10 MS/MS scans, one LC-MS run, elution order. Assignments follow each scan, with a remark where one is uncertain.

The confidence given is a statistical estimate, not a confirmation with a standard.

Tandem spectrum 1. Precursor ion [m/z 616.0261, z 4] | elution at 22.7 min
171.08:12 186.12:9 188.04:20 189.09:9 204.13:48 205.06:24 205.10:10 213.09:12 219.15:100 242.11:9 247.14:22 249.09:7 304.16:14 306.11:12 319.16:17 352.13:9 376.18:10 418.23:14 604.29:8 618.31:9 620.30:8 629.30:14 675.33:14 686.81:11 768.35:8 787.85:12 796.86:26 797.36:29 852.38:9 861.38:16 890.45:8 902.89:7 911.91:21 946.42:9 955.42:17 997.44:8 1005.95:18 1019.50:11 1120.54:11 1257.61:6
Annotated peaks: {"a2": 219.15, "y2": 204.13, "y14++ iso1": 797.36, "y14++": 796.86, "GM[+15.9949] internal": 205.06, "b2": 247.14, "y16++": 911.91, "y18++": 1005.95, "y17++": 955.42, "y3": 319.16, "y15++": 861.38, "b3": 304.16, "y6": 675.33, "y4": 418.23, "y11++": 629.30, "TS-H2O internal": 171.08, "GM[+15.9949]T internal": 306.11, "y14-H2O++": 787.85, "y9": 1019.50, "y12++": 686.81, "y10": 1120.54, "FG internal": 205.10, "y15-H2O++": 852.38, "FGM[+15.9949] internal": 352.13, "y17-H2O++": 946.42, "y2-H2O": 186.12, "TS internal": 189.09, "y5": 604.29, "y11-H2O++": 620.30, "y8": 890.45, "y18-NH3++": 997.44, "y13++": 768.35, "M[+15.9949]T internal": 249.09, "y16-H2O++": 902.89, "y11": 1257.61}
Best candidate: VFGM[+15.9949]TSTEGYDHTESKAE[+57.0215]VDGK
How sure: 70%
Also possible: something else [30%]

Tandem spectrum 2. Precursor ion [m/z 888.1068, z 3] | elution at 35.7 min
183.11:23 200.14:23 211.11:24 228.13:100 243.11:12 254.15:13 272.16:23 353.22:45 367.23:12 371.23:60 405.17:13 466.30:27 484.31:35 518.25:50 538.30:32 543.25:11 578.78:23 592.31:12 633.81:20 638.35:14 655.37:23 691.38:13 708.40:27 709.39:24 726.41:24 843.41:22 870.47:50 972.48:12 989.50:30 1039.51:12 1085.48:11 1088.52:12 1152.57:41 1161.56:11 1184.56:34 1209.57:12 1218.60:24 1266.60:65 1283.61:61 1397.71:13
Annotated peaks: {"b2": 228.13, "y10": 1266.60, "b11": 1283.61, "y9": 1152.57, "b10": 1184.56, "y8": 989.50, "b2-NH3": 211.11, "a2": 200.14, "y10++": 633.81, "y18-NH3++": 1088.52, "y8-NH3": 972.48, "y20-NH3++": 1209.57, "y17++": 1039.51, "b9": 1085.48, "y19++": 1161.56, "b9++": 543.25}
Best candidate: LNLEDNDRDVVINYNND[+57.0215]KTNVK
How sure: 30%
Also possible: LNLEDNDRDVVINYNNDK[+57.0215]TNVK [5%]; something else [65%]
Positional isomers that this scan does not fully resolve.

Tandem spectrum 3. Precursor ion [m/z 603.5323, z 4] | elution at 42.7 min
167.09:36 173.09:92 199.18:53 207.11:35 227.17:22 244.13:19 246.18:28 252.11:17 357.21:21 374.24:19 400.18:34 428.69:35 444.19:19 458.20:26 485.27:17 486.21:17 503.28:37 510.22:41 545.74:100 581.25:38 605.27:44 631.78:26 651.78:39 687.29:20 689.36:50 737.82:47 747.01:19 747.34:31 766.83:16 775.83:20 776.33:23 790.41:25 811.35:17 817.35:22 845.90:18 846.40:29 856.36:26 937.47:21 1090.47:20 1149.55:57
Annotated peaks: {"b2": 173.09, "y9": 1149.55, "y5": 689.36, "b13++": 737.82, "y4": 503.28, "y18+++ iso1": 747.34, "y2": 246.18, "b11++": 631.78, "y6": 790.41, "y3-NH3": 357.21, "y7": 937.47, "WEQ internal": 444.19, "y3": 374.24, "b3": 244.13, "y18+++": 747.01, "b14++": 811.35, "AYGH[+57.0215] internal": 486.21, "y4-H2O": 485.27}
Best candidate: TAAYGH[+57.0215]FGREDPDFTWEQVK
How sure: 20%
Also possible: TAAYGHFGRED[+57.0215]PDFTWEQVK [10%]; TAAYGHFGRE[+57.0215]DPDFTWEQVK [10%]; something else [60%]
Positional isomers that this scan does not fully resolve.

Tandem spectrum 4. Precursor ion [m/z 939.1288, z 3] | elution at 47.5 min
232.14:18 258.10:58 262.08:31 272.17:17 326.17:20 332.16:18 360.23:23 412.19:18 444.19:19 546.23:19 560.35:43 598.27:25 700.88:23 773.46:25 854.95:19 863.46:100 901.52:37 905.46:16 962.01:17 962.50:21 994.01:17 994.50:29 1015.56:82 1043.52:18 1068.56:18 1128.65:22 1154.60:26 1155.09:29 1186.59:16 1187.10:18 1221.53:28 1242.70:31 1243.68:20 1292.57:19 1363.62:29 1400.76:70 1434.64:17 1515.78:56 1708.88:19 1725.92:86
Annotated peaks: {"y16++": 863.46, "y16": 1725.92, "y9": 1015.56, "y13": 1400.76, "b3": 258.10, "y14": 1515.78, "y4": 560.35, "y8": 901.52, "y11": 1242.70, "NM[+15.9949] internal": 262.08, "y18++ iso1": 994.50, "y22-CH4SO++": 1154.60, "y6": 773.46, "b6-H2O": 598.27, "y2": 360.23, "y13++": 700.88, "y10": 1128.65, "PID internal": 326.17, "y16-NH3++": 854.95, "y16-NH3": 1708.88, "b4": 444.19, "y19++": 1043.52, "y4-NH3++": 272.17, "y18-CH4SO++": 962.01, "y18++": 994.01, "y22++": 1186.59}
Best candidate: DAAWTANVNM[+15.9949]PIDGTNINGANVSIK[+57.0215]R
How sure: 55%
Also possible: something else [45%]

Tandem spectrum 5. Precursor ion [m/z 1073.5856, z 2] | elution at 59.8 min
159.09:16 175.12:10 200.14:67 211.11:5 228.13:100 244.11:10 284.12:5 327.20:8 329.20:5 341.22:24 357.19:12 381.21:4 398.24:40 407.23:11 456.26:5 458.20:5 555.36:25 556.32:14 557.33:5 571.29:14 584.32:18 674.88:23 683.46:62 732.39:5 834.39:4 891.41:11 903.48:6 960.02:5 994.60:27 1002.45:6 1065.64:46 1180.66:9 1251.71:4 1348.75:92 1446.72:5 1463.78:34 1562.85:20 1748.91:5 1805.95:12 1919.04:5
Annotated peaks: {"b2": 228.13, "y13": 1348.75, "a2": 200.14, "y6": 683.46, "y10": 1065.64, "b4": 398.24, "y14": 1463.78, "y9": 994.60, "y5": 555.36, "b3": 341.22, "y13++": 674.88, "y15": 1562.85, "b5": 584.32, "imm. W": 159.09, "IGW internal": 357.19, "y17": 1805.95, "GW internal": 244.11, "y1": 175.12, "y11": 1180.66, "y17++": 903.48, "y14++": 732.39, "DPA internal": 284.12, "GWVD internal": 458.20, "y18++": 960.02, "y18": 1919.04, "VIGW internal": 456.26, "y12": 1251.71}
Best candidate: [+57.0215]-AVIGWVDPADAPVDKPGLLR
How sure: 70%
Also possible: something else [30%]

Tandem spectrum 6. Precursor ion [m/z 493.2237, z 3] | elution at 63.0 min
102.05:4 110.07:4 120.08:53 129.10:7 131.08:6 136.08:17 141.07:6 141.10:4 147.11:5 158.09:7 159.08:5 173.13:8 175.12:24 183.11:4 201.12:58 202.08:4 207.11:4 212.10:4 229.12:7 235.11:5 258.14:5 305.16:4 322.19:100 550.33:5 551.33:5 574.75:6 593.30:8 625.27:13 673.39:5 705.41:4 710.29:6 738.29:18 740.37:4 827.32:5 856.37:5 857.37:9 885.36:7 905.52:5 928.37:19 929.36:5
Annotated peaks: {"y2": 322.19, "a2": 201.12, "imm. F": 120.08, "y1": 175.12, "b7": 738.29, "y11++": 625.27, "a8": 857.37, "y5": 593.30, "b8": 885.36, "b2": 229.12, "y1-NH3": 158.09, "a7": 710.29, "TG-CO internal": 131.08, "TG-H2O internal": 141.07, "y10++": 574.75, "TG internal": 159.08, "imm. E": 102.05, "y2-NH3": 305.16, "y6": 740.37}
Best candidate: DLTGEAEFVGDFR with a sodium ion in place of a proton (+21.982 Da) (unlocalised)
How sure: 90%

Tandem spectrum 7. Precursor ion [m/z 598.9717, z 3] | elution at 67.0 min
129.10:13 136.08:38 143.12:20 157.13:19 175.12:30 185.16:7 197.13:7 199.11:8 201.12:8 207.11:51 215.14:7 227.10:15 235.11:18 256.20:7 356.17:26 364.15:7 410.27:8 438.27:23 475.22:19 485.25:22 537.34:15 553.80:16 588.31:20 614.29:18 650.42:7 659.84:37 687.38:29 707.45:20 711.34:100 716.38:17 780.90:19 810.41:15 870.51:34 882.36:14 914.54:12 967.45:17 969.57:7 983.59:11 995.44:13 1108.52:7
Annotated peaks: {"a2": 207.11, "y12++": 659.84, "y1": 175.12, "y6": 687.38, "y5": 588.31, "y14++": 780.90, "y4": 475.22, "b2": 235.11, "y13++": 716.38, "a9": 967.45, "b8": 882.36, "b9": 995.44, "b10": 1108.52, "b3": 364.15}
Best candidate: SFELPDGNIIVIGNER and a sodium ion in place of a proton (+21.982 Da), position not fixed by the fragments
How sure: 90%

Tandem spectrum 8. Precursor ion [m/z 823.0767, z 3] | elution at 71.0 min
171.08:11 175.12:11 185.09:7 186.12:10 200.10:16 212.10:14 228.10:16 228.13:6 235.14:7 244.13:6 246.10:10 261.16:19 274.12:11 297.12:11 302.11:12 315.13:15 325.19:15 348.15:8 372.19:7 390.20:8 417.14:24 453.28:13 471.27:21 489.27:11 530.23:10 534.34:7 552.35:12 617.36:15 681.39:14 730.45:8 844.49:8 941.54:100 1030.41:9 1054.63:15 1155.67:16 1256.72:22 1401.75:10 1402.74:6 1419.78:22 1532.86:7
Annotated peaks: {"y8": 941.54, "WDD internal": 417.14, "y12": 1419.78, "y11": 1256.72, "y8++": 471.27, "y2": 261.16, "y10": 1155.67, "b3-H2O": 228.10, "y9": 1054.63, "b4-H2O": 315.13, "y5": 617.36, "LPN internal": 325.19, "PNLKVE internal": 681.39, "PN internal": 212.10, "PNLK internal": 453.28, "PNLKV internal": 552.35, "WD internal": 302.11, "SW internal": 274.12, "y4": 489.27, "y1-H2O": 186.12, "DDWL internal": 530.23, "y3": 390.20, "y7": 844.49, "y6": 730.45, "y3-H2O": 372.19, "y13": 1532.86, "NL internal": 228.13, "y2-NH3": 244.13}
Best candidate: SGTSWDDWLYTTLPNLKVEGK[+57.0215]
How sure: 40%
Also possible: SGTSWDDWLYTTLPNLKVE[+57.0215]GK [20%]; something else [40%]
Positional isomers that this scan does not fully resolve.

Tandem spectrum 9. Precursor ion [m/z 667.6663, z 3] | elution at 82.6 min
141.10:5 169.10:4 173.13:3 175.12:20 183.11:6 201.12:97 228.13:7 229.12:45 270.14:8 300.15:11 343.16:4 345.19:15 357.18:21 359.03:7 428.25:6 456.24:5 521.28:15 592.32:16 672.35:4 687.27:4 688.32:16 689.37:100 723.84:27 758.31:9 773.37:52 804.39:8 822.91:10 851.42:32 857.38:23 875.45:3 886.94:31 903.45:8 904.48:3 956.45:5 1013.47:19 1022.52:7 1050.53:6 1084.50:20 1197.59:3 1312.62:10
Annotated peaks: none
Best candidate: no peptide assigned

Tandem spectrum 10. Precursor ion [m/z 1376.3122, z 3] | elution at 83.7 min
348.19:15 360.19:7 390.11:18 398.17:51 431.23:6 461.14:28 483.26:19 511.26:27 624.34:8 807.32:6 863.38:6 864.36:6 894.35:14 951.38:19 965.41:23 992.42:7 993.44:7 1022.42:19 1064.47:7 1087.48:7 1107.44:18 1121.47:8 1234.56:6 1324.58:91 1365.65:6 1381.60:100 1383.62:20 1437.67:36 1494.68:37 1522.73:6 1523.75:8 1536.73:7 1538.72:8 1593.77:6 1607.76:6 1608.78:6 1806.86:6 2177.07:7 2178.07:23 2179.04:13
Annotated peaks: none
Best candidate: unassigned

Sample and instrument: Sample from Phaeodactylum tricornutum. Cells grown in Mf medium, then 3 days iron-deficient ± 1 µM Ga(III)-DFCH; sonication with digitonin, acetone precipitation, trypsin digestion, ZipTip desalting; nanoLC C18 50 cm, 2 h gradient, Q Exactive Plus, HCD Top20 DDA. Sample conditions: material: cells. Proteins were cut into peptides with trypsin. MS/MS acquired on Q Exactive Plus.